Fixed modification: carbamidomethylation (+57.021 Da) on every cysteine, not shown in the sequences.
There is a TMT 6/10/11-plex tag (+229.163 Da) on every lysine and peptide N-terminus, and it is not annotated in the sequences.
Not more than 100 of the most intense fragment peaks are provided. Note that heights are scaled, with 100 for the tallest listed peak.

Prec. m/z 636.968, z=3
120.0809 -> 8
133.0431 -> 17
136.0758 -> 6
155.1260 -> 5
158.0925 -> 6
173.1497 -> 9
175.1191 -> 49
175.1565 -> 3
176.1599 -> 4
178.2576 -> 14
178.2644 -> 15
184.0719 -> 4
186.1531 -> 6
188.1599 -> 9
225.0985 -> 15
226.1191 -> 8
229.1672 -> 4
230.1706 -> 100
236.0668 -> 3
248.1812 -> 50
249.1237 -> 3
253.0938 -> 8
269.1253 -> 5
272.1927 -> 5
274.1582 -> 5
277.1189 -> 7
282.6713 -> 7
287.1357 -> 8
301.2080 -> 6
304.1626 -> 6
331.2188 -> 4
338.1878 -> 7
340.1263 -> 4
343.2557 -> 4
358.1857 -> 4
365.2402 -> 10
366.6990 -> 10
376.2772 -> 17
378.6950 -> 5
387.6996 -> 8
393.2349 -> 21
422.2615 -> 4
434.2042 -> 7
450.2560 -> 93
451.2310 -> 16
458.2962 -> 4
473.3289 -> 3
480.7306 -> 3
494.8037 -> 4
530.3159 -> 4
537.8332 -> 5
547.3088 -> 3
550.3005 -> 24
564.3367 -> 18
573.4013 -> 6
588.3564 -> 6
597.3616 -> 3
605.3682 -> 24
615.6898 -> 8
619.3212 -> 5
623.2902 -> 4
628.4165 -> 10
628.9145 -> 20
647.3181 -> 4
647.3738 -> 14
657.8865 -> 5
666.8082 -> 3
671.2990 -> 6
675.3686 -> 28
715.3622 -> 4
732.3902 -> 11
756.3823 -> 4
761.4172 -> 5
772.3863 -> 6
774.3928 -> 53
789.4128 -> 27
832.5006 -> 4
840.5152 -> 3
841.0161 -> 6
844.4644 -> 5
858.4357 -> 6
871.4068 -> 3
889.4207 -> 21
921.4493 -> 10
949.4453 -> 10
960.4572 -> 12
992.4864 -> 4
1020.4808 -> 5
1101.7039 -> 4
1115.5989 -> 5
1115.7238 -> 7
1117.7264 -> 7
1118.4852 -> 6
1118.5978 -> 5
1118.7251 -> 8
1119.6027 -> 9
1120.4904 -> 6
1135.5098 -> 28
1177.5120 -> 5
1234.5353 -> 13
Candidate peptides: {"YGPQGGCADHSVFER": "firm, 99%"}
Modified residues: only the fixed ones | Formula: C79[13C]4H122N23[15N]O26S | Theoretical neutral mass: 1907.8787 Da | Explained intensity: 64% | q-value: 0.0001
Ion assignments: {"y1": 175.1191, "y2": 304.1626, "y3": 451.2310, "y3^2": 226.1191, "y4": 550.3005, "y6": 774.3928, "y6^2": 387.6996, "y7": 889.4207, "y8": 960.4572, "y8^2": 480.7306, "y9": 1120.4904, "y10": 1177.5120, "y11": 1234.5353, "b1": 393.2349, "b2": 450.2560, "b3": 547.3088, "b4": 675.3686, "b5": 732.3902, "b6": 789.4128, "b7": 949.4453, "b8": 1020.4808, "b9": 1135.5098, "y1-NH3": 158.0925, "y2-NH3": 287.1357, "y3-NH3": 434.2042, "y5-H2O": 619.3212, "y6-H2O": 756.3823, "y6-H2O^2": 378.6950, "y7-H2O": 871.4068, "b5-NH3": 715.3622, "b6-NH3": 772.3863, "b9-NH3": 1118.4852, "b11-H2O^2": 671.2990, "a1": 365.2402, "a2": 422.2615, "a4": 647.3738, "a6": 761.4172, "a7": 921.4493, "a8": 992.4864, "internal-HS": 225.0985, "internal-FE-CO": 249.1237, "internal-DH": 253.0938, "internal-FE": 277.1189, "internal-DHS": 340.1263, "F immonium": 120.0809, "C(cam) immonium": 133.0431, "Y immonium": 136.0758, "tag ion": 230.1706}

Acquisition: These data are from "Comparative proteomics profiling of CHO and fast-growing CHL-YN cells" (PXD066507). The sample was prepared from Cricetulus griseus. Sample conditions: tmt channels: CHO-K1-IgG cells, CHL-YN-IgG cells, lung tissue (triplicates); fraction: 24. The proteins underwent trypsin digestion. Note that the data were acquired on Orbitrap Fusion Lumos with HCD fragmentation.